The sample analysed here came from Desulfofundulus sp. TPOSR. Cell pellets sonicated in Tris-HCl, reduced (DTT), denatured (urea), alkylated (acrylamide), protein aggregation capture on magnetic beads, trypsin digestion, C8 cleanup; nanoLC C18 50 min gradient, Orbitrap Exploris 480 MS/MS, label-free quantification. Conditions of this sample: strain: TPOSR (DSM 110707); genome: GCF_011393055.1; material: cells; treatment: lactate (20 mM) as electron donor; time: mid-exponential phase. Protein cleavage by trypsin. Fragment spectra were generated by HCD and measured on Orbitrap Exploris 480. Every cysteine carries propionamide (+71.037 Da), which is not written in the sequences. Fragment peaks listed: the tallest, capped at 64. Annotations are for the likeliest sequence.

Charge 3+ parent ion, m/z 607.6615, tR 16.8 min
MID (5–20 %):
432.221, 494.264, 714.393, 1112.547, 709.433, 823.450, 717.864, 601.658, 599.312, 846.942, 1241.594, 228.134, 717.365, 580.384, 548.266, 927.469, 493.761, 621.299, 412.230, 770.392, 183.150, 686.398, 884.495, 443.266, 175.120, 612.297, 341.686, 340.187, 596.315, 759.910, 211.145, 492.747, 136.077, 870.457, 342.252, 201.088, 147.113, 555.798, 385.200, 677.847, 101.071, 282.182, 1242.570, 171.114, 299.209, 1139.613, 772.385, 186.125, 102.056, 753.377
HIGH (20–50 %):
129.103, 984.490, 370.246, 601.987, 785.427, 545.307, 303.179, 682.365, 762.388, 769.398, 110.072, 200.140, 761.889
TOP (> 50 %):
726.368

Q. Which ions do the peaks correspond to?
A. y1+ +R 175.12 | y2+ +Q 303.18 | y3+ +E 432.22 | y4+ +L 545.31 | y5+ +H 682.37 | y5++ 341.69 | y6+ +S 769.40 | y6++ 385.20 | y7+ +T 870.46 | y8+ +G 927.47 | y9+ +G 984.49 | y9++ 492.75 | y10+ +Q 1112.55 | y11+ +E 1241.59 | y11++ 621.30 | y12++ +L 677.85 | y13++ +P 726.37 | y14++ +A 761.89 | y16++ +GL 846.94 | b2+ +KG 186.13 | b3+ +L 299.21 | b4+ +A 370.25 | b6+ +PL 580.38 | b7+ +E 709.43 | b12+ 1139.61 | b15++ +HLE 759.91 | y10-NH3++ 548.27 | y11-H2O++ 612.30 | y13-H2O++ 717.37 | y13-NH3++ 717.86 | y14-NH3++ 753.38 | b3-NH3+ 282.18 | a4+ 342.25 | p-H2O+++ 601.66 | p-NH3+++ 601.99 | internal GL 171.11 | internal PL-CO 183.15 | internal PL 211.15 | internal PLE 340.19 | imm. Q 101.07 | imm. E 102.06 | imm. H 110.07 | y14++ isotope 762.39

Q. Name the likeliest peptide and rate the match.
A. KGLAPLEQGGTSHLEQR
Estimated confidence: very high, 99%

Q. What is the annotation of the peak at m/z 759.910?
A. m/z 759.910 is labelled b15++, which refers to the first 15 residues (KGLAPLEQGGTSHLE), charge 2+.

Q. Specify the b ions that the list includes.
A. b2, b3, b4, b6, b7, b12 and b15.

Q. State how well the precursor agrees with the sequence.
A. The calculated m/z comes out at 607.6586, for an error of +4.7 ppm.